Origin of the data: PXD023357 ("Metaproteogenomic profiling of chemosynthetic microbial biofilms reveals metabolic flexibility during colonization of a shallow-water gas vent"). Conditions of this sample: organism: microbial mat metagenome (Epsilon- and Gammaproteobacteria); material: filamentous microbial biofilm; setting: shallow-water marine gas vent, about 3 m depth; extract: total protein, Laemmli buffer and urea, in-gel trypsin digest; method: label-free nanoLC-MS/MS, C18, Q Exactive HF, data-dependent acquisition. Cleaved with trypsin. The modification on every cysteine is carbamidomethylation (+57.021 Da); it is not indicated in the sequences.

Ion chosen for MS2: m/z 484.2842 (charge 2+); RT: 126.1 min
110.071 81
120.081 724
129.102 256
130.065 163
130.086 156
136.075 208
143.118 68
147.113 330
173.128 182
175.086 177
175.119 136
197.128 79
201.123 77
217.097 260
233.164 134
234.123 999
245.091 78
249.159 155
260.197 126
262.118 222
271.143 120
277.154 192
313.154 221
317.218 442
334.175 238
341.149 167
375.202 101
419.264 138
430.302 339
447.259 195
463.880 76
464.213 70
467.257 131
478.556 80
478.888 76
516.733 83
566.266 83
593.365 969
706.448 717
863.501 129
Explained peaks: 147.113 [y1+ +K]; 260.197 [y2+ +I]; 317.218 [y3+ +G]; 430.302 [y4+ +L]; 593.365 [y5+ +Y]; 706.448 [y6+ +I]; 262.118 [b2+ +NF]; 375.202 [b3+ +I]; 129.102 [y1-H2O+]; 130.086 [y1-NH3+]; 245.091 [b2-NH3+]; 234.123 [a2+]; 249.159 [int(IY-CO)]; 277.154 [int(IY)]; 334.175 [int(YLG)]; 447.259 [int(IYLG)]; 120.081 [Imm-F]; 136.075 [Imm-Y]
Potential peptides:
- NFIYLGIK (0.99)
Monoisotopic mass: 966.5539 Da; Mass error: -0.0 ppm; Explained intensity: 70%; Cleavages seen: 6 of 7; Measured neutral mass: 966.554 Da; Residues whose order the peaks leave open: N1-F2